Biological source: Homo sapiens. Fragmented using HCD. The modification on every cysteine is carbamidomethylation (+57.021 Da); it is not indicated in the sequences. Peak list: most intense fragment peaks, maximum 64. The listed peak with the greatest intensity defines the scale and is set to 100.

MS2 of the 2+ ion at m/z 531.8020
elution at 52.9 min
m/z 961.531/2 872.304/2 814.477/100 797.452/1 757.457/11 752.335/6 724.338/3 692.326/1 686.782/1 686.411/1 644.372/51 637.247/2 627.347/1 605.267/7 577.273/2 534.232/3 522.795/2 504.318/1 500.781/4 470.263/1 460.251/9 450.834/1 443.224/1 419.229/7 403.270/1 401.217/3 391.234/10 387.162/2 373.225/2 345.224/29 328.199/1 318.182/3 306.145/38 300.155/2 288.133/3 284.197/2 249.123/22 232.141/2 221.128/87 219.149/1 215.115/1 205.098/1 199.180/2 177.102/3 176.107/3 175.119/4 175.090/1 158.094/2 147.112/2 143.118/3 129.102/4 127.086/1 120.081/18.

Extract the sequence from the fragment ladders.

Precursor record: m/z 531.8020 | charge 2+ | neutral mass 1061.589 Da.

Reading the y ions from the C-terminus, with water plus a proton (19.018) as the start:
y1 175.119: +156.101 = R
y2 232.141: +57.022 = G
y3 345.224: +113.083 = L/I
y4 460.251: +115.027 = D
y6 644.372: +184.121 = maybe A + L/I; order not shown
y7 757.457: +113.085 = L/I
y8 814.477: +57.020 = G
Gap between the last y ion and the whole peptide (MH+): 248.12 = maybe F + T; order not shown

b-ion ladder, read starting at the N-terminus, from a single proton (1.007):
b2 249.123: +248.116 = maybe F + T; order not shown
b3 306.145: +57.022 = G
b4 419.229: +113.084 = L/I

From these steps alone: {248.116}GL{184.121}DLGR. Read L as L or I.

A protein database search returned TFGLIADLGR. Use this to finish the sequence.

- TF: calculated 248.116, observed 248.116
- IA: calculated 184.121, observed 184.121
The whole peptide comes to 1061.587 Da, against 1061.589 measured.

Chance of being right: 0.99
Ion assignments: 120.08 -> imm F, 158.09 -> y1-NH3, 175.12 -> y1, 177.10 -> int FG-CO, 205.10 -> int FG, 215.12 -> y2-NH3, 221.13 -> a2, 232.14 -> y2, 249.12 -> b2, 284.20 -> int GLI, 288.13 -> b3-H2O, 300.16 -> int IAD, 306.15 -> b3, 318.18 -> int FGL, 328.20 -> y3-NH3, 345.22 -> y3, 391.23 -> a4, 401.22 -> b4-H2O, 419.23 -> b4, 443.22 -> y4-NH3, 460.25 -> y4, 522.80 -> p-H2O++, 627.35 -> y6-NH3, 644.37 -> y6, 757.46 -> y7, 797.45 -> y8-NH3, 814.48 -> y8